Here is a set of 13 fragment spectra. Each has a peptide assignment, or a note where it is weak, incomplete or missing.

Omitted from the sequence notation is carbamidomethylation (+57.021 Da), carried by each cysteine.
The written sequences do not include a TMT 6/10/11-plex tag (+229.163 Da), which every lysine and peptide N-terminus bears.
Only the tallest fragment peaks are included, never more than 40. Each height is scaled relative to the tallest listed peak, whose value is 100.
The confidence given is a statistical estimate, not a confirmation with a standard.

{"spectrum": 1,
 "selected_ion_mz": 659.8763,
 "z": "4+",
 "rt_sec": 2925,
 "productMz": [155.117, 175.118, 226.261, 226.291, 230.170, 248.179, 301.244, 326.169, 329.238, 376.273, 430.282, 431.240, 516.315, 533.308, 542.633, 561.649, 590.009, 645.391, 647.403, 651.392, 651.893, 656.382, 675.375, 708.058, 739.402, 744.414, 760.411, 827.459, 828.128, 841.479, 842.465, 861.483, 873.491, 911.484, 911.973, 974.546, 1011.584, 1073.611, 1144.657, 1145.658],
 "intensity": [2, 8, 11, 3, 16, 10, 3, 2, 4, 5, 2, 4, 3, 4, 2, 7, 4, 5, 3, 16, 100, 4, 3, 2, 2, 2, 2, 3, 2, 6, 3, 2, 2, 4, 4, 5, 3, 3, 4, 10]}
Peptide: no confident match

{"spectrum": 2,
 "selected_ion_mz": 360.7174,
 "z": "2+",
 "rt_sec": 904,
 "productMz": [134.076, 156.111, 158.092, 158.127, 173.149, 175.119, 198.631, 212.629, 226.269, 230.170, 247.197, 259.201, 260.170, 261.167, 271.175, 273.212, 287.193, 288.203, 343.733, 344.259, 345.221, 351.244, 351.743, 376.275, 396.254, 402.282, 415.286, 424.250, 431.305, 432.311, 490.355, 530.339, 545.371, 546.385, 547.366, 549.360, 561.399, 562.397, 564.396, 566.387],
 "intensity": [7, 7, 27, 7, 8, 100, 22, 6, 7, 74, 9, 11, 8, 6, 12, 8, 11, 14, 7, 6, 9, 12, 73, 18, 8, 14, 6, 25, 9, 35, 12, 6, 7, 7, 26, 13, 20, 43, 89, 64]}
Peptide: no confident match

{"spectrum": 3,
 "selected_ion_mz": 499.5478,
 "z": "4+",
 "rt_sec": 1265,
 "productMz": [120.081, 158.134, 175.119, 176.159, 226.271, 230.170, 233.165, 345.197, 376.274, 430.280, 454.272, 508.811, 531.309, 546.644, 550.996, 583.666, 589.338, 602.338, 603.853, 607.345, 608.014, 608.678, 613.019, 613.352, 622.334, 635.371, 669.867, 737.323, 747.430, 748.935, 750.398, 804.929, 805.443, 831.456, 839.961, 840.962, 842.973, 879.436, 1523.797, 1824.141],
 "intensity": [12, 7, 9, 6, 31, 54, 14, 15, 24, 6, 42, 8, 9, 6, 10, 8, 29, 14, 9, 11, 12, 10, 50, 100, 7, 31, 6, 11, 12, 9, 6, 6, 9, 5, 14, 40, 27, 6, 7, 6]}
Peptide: DGKKEDCVK
Assignment confidence: 90%
Molecular formula: C75[13C]16H155N17[15N]4O25S
Calculated mass: 1994.1642 Da
Error: -1.0 ppm
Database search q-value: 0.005
Source protein: SAFB-like transcription modulator (SLTM, Q9NWH9)
Peak assignments:
- whole tag, 230.170
- b1, 345.197
- y1, 376.274
- b6 3+, 454.272
- y8 3+, 550.996
- y3, 635.371
- y4, 750.398
- y5, 879.436

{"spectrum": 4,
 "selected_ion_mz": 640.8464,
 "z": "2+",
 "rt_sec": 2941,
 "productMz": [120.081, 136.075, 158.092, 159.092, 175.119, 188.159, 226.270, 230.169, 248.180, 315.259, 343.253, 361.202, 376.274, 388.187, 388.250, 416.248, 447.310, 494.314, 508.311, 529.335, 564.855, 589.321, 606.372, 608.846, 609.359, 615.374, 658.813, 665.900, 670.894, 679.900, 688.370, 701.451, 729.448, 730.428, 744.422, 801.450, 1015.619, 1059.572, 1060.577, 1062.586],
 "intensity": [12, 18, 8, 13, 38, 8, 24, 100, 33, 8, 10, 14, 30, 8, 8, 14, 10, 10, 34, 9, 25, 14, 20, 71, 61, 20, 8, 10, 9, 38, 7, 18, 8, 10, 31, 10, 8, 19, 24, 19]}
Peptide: not identified

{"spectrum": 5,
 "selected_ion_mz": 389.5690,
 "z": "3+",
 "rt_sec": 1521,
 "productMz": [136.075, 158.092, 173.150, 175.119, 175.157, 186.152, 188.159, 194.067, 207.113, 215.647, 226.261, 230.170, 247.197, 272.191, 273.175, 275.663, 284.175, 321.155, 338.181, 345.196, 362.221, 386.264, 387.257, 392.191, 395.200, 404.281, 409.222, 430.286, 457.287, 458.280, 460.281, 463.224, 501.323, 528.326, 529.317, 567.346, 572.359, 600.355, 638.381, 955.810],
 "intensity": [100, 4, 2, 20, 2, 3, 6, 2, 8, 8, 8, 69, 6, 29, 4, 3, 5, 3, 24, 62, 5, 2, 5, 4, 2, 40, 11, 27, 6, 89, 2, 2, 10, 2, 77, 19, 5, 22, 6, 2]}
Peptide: no confident match

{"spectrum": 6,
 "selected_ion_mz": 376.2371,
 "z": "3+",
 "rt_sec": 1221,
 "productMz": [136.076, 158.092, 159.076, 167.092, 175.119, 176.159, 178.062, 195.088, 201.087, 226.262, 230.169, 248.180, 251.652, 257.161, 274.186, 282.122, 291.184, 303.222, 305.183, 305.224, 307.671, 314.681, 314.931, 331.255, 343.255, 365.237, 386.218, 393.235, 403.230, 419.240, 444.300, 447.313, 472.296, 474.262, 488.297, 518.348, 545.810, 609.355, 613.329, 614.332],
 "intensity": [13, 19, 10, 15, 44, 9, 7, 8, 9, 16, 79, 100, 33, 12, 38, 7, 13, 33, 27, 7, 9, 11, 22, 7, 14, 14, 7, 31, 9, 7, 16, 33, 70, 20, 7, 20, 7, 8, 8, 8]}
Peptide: unknown

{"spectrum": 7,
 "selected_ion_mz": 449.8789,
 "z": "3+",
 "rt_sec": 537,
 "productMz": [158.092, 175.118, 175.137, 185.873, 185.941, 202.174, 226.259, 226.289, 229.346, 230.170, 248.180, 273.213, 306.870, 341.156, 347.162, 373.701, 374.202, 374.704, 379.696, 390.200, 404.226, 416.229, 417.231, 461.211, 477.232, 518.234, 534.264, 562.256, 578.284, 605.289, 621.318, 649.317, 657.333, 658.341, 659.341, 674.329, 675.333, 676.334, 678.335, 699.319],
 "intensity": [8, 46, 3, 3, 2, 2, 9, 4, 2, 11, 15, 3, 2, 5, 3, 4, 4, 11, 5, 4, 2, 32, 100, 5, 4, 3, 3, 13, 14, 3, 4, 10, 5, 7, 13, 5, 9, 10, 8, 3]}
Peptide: CSTAHTNGDR
Assignment confidence: 95%
Molecular formula: C49[13C]4H87N18[15N]O20S
Calculated mass: 1346.6200 Da
Error: -3.8 ppm
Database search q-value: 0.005
Source protein: Kinesin-like protein KIF14 (KIF14, Q15058)
Peak assignments:
- y1-NH3, 158.092
- y1, 175.118
- whole tag, 230.170
- y6-H2O 2+, 341.156
- y3, 347.162
- b1, 390.200
- y4, 461.211
- b2, 477.232
- y5, 562.256
- b3, 578.284
- a4, 621.318
- b4, 649.317
- y6, 699.319

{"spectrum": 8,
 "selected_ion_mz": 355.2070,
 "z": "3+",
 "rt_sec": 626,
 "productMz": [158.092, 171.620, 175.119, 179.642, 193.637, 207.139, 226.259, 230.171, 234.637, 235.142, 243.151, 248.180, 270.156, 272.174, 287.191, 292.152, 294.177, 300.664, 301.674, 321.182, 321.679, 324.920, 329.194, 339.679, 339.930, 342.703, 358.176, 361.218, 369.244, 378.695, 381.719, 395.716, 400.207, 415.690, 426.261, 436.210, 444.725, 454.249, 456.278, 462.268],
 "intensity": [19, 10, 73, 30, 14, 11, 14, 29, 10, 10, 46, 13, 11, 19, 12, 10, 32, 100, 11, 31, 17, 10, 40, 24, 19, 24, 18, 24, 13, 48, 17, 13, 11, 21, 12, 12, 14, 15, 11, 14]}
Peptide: RSETSVR
Assignment confidence: 75%
Peak assignments:
- y1-NH3, 158.092
- y1, 175.119
- b1 2+, 193.637
- whole tag, 230.171
- b3 2+, 301.674
- y6 2+, 339.679
- y3, 361.218
- b5 2+, 395.716
- b2-NH3, 456.278
- y4, 462.268

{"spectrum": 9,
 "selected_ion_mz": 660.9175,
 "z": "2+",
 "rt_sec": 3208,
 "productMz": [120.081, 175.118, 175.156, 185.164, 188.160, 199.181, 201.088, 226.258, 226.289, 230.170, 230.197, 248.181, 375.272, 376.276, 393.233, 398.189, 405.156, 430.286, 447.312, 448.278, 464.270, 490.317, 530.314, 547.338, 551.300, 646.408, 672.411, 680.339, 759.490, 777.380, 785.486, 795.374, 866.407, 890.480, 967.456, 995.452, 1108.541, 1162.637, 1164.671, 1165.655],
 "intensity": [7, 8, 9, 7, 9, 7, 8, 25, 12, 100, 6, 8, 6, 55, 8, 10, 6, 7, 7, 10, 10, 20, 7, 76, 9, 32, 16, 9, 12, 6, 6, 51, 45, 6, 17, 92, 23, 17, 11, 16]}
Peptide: no peptide assigned

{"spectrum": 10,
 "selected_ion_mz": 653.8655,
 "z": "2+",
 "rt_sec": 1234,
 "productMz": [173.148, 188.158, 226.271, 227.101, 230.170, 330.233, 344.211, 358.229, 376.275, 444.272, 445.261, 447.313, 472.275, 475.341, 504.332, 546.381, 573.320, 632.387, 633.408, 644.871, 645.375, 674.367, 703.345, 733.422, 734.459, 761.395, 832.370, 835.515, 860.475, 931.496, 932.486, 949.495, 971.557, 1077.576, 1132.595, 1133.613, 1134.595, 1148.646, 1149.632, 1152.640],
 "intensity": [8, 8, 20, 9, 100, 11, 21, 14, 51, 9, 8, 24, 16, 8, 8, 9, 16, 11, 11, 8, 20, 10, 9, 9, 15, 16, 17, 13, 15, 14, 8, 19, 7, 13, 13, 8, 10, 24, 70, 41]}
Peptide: QSEEEVK
Assignment confidence: 85%
Molecular formula: C50[13C]8H97N11[15N]2O20
Calculated mass: 1305.7182 Da
Error: -1.3 ppm
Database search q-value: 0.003
Source protein: Chromodomain-helicase-DNA-binding protein 9 (CHD9, Q3L8U1)
Peak assignments:
- whole tag, 230.170
- a1, 330.233
- b1, 358.229
- y1, 376.275
- b2, 445.261
- y2, 475.341
- b4, 703.345
- y4, 733.422
- y6-H2O, 931.496
- y6-NH3, 932.486
- y6, 949.495

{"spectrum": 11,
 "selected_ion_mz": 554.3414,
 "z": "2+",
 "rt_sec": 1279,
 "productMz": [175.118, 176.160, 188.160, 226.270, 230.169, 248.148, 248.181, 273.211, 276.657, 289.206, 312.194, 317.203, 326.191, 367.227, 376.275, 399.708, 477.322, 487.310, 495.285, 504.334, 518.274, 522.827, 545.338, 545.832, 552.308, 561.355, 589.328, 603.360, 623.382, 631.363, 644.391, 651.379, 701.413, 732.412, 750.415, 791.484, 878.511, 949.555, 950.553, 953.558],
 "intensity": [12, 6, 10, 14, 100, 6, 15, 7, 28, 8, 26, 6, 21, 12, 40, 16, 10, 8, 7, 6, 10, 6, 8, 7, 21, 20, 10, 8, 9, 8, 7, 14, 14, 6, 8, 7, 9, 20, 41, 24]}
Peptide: unknown

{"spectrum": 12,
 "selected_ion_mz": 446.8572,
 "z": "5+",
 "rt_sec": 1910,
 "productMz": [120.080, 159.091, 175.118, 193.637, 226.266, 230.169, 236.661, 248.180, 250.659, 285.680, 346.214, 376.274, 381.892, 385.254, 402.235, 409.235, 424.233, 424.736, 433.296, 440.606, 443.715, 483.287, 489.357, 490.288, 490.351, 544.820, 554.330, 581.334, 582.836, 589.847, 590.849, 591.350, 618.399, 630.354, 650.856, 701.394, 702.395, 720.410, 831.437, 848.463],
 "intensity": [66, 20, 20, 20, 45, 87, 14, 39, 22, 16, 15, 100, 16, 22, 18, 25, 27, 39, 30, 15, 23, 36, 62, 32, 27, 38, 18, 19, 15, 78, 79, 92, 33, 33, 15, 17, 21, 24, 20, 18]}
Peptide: no peptide assigned

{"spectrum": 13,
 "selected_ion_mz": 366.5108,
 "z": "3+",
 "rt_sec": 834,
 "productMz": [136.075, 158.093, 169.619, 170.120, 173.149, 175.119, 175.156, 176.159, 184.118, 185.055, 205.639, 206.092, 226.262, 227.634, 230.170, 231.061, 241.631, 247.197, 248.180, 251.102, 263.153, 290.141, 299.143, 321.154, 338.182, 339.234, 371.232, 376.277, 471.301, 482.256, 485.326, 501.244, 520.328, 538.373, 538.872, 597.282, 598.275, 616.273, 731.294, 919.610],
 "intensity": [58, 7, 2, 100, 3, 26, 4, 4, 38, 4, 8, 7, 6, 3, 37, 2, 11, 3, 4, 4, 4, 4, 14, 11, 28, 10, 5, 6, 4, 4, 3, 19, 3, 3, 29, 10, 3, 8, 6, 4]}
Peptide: not identified

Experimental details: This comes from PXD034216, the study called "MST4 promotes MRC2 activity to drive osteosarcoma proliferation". The material is from Homo sapiens. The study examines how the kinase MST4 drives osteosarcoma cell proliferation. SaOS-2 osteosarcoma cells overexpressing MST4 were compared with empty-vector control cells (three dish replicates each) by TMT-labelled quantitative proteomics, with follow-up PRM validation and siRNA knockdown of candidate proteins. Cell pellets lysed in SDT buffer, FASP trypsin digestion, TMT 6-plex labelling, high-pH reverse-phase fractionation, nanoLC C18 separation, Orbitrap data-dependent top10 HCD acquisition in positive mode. The sample: strain: SaOS-2; material: osteosarcoma cells; tmt mix: MST4 overexpression and empty vector control, three replicates each. Enzyme: trypsin. The spectra come from Orbitrap Fusion, and fragmentation was by HCD.